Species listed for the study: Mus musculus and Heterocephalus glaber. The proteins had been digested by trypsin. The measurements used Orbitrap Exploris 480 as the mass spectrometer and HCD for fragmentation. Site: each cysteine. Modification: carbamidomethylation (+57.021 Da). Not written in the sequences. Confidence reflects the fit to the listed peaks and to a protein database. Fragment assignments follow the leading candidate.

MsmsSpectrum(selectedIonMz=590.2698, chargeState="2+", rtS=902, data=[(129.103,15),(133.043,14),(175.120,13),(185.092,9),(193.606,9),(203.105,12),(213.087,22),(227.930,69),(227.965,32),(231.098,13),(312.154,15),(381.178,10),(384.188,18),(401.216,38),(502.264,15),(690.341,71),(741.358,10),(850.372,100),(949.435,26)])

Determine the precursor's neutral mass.
In daltons, 1178.525, from (m/z − 1.00728) × 2.

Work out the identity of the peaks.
[(175.120, "y1"), (401.216, "y3"), (502.264, "y4"), (690.341, "y6"), (850.372, "y7"), (949.435, "y8"), (231.098, "b2"), (384.188, "y3-NH3"), (213.087, "b2-H2O"), (312.154, "b3-H2O"), (203.105, "a2"), (133.043, "imm C(cam)")]

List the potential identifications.
ETVCTSTPER
Estimated confidence: very strong, 99%